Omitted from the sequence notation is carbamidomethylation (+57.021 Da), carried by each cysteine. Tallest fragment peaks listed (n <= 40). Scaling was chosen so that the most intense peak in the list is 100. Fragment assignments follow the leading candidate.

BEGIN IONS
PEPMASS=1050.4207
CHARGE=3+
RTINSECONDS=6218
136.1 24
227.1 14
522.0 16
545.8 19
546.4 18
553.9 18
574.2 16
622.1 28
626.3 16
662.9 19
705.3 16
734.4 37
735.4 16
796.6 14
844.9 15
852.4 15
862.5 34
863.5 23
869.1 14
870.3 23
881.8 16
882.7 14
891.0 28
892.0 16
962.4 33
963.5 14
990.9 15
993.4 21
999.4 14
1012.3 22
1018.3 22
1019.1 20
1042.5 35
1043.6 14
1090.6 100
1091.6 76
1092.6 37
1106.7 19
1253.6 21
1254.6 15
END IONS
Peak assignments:
- y6, 734.4
- y7, 862.5
- y8, 993.4
- y9, 1090.6
- y9 2+, 545.8
- y10, 1253.6
- y15 2+, 869.1
- Y immonium, 136.1
- y6 isotope, 735.4
- y7 isotope, 863.5
- y9 isotope, 1091.6
- y10 isotope, 1254.6
Call: S[+79.9663]DEEHTFETADAGSS[+79.9663]ATYPMQCSALRK (prob. 0.20) / S[+79.9663]DEEHTFETADAGS[+79.9663]SATYPMQCSALRK (prob. 0.15) / S[+79.9663]DEEHTFETADAGSSAT[+79.9663]YPMQCSALRK (prob. 0.10) / S[+79.9663]DEEHTFET[+79.9663]ADAGSSATYPMQCSALRK (prob. 0.10) / something unlisted (prob. 0.45)
The fragments leave the site open.
Observed mass: 3148.240 Da

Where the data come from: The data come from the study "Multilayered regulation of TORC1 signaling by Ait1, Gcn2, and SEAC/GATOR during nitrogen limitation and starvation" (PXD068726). organism=Saccharomyces cerevisiae. The study examines how the TORC1 regulators Ait1, Gcn2 and SEAC/GATOR tune TORC1 signalling in budding yeast as cells shift from glutamine to proline medium and then to complete nitrogen starvation. Phosphoproteomics, with total protein measured from the enrichment flow-through, is compared across mutant strains and nitrogen conditions. The enzyme used for digestion was trypsin. The instrument was Orbitrap Fusion Lumos. The fragment scans are low resolution (about ±0.5 m/z).